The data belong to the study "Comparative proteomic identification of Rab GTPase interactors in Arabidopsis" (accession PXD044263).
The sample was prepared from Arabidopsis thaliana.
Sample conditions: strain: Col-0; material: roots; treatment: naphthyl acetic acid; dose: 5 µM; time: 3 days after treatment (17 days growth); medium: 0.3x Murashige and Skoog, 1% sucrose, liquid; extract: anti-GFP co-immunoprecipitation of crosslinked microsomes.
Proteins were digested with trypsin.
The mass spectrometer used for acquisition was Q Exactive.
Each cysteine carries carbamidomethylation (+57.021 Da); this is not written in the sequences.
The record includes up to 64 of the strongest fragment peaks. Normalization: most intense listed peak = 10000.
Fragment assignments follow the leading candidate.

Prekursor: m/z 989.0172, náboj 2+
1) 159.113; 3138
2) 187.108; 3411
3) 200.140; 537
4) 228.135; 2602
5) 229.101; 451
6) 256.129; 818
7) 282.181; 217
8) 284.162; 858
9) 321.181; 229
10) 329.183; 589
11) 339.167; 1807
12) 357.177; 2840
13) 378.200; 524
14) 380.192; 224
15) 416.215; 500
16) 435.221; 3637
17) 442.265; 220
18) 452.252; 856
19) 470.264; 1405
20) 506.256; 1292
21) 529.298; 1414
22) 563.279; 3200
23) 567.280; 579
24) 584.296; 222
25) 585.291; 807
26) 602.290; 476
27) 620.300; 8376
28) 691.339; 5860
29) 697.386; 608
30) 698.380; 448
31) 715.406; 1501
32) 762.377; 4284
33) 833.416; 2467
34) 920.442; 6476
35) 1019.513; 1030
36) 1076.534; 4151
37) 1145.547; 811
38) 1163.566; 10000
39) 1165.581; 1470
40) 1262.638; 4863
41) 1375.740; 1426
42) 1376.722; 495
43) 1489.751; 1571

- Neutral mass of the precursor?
  Result 1976.020 Da; calc: (m/z − 1.00728) × 2.

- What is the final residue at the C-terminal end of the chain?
  Lysine, written K.

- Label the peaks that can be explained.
  y3 at 321.181, y4 at 378.200, y5 at 435.221, y6 at 506.256, y7 at 563.279, y8 at 620.300, y9 at 691.339, y10 at 762.377, y11 at 833.416, y12 at 920.442, y13 at 1019.513, y14 at 1076.534, y15 at 1163.566, y16 at 1262.638, y17 at 1375.740, y18 at 1489.751, b2 at 187.108, b7 at 715.406, y8-H2O at 602.290, y15-H2O at 1145.547, b3-H2O at 256.129, b4-H2O at 357.177, b5-H2O at 470.264, b6-H2O at 584.296, b6-NH3 at 585.291, b7-H2O at 697.386, b7-NH3 at 698.380, a2 at 159.113, int LN-CO at 200.140, int LN at 228.135, int TLN at 329.183, int STLN at 416.215, int TLNL at 442.265

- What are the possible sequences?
  SVSTLNLVSGVSAAAGGAGGSSK
Estimated confidence: confident